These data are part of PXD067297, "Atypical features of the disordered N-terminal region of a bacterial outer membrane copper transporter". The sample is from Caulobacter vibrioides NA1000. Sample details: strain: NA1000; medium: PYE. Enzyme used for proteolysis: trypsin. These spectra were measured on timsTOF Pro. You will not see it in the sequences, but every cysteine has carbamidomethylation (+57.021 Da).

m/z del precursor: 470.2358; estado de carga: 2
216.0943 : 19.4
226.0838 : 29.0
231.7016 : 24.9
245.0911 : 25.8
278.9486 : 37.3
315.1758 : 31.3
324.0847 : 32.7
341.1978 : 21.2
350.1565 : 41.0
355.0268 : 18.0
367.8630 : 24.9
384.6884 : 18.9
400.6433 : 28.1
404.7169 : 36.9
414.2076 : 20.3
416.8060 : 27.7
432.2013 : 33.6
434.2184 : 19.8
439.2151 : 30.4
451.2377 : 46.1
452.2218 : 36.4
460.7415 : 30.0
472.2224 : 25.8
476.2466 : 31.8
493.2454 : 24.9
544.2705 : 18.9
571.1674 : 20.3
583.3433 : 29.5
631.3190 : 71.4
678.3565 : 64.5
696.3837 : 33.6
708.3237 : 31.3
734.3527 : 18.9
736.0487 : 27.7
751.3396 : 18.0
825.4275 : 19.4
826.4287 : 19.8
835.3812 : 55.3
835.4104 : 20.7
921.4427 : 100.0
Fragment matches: y3 (341.1978), y6 (696.3837), y7 (825.4275), y4-H2O (451.2377), y4-NH3 (452.2218), b2-H2O (226.0838), a2 (216.0943), y7 isotope (826.4287)
Possible sequences: {"NENLQHGK": "probable, 90%"}
PTMs: none
Chemical formula: C38H62N14O14
Precursor error: +0.1 ppm
Matched intensity: 18%
Species: Caulobacter vibrioides
Observed mass: 938.457 Da
Order not fixed by the main ion series: N3-Q5, H6-K8